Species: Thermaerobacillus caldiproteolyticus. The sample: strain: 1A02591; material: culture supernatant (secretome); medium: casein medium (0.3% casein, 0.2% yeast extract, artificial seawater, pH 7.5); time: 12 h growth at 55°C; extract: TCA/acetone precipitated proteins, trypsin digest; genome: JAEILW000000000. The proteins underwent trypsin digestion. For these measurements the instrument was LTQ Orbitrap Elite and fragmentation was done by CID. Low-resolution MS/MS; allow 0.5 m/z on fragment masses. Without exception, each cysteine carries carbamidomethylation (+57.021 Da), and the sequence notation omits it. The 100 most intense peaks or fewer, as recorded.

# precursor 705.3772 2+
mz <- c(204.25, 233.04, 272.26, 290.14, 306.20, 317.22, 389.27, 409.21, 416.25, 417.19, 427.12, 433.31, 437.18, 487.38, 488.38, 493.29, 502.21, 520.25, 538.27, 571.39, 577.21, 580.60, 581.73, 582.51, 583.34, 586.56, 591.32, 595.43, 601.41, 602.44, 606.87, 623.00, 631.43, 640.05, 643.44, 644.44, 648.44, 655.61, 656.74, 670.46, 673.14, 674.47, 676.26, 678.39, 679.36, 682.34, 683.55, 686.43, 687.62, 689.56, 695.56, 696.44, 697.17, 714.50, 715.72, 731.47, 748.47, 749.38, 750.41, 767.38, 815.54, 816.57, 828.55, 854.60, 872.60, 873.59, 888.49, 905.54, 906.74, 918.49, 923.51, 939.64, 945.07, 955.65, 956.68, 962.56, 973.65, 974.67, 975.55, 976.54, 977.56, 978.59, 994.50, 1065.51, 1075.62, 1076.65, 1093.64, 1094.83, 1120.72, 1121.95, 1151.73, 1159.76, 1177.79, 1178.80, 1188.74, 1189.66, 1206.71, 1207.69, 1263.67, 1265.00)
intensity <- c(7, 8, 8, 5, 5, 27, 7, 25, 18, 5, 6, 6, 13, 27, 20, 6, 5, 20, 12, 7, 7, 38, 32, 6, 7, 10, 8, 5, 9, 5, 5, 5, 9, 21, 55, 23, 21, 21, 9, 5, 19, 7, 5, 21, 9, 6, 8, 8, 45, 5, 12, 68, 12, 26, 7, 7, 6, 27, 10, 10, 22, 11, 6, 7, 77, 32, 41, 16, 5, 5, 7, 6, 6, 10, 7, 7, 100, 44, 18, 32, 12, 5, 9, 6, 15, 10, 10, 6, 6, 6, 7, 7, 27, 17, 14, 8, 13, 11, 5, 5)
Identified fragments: 204.25 [y2 +GK] | 317.22 [y3 +I] | 416.25 [y4 +V] | 487.38 [y5 +A] | 586.56 [y6 +V] | 643.44 [y7 +G] | 714.50 [y8 +A] | 815.54 [y9 +T] | 872.60 [y10 +G] | 973.65 [y11 +T] | 1120.72 [y12 +F] | 1177.79 [y13 +G] | 640.05 [y14++ +T] | 233.04 [b2 +MT] | 290.14 [b3 +G] | 437.18 [b4 +F] | 538.27 [b5 +T] | 595.43 [b6 +G] | 767.38 [b8 +TA] | 923.51 [b10 +GV] | 994.50 [b11 +A] | 1093.64 [b12 +V] | 1206.71 [b13 +I] | 1263.67 [b14 +G] | 854.60 [y10-H2O] | 955.65 [y11-H2O] | 1159.76 [y13-H2O] | 580.60 [y13-H2O++] | 272.26 [b3-H2O] | 520.25 [b5-H2O] | 577.21 [b6-H2O] | 678.39 [b7-H2O] | 749.38 [b8-H2O] | 905.54 [b10-H2O] | 976.54 [b11-H2O] | 1075.62 [b12-H2O] | 1188.74 [b13-H2O] | 409.21 [a4] | 696.44 [precursor-H2O++] | 417.19 [y4 isotope] | 644.44 [y7 isotope] | 679.36 [b7-H2O isotope] | 750.41 [b8-H2O isotope] | 816.57 [y9 isotope] | 873.59 [y10 isotope] | 906.74 [b10-H2O isotope] | 974.67 [y11 isotope] | 977.56 [b11-H2O isotope] | 1076.65 [b12-H2O isotope] | 1094.83 [b12 isotope] | 1178.80 [y13 isotope] | 1189.66 [b13-H2O isotope] | 1207.69 [b13 isotope]
What it could be:
1. MTGFTGTAGVAVIGK (0.99)
Chemical formula: C62H104N16O19S
Precursor mass error: +1.0 ppm
Matched intensity: 69%
Bonds covered: 14 of 14
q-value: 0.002
Protein match: Xaa-Pro aminopeptidase (HNR31_000184, A0A7V9Z3L7)
Species: Thermaerobacillus caldiproteolyticus
Termini: one end was not made by the enzyme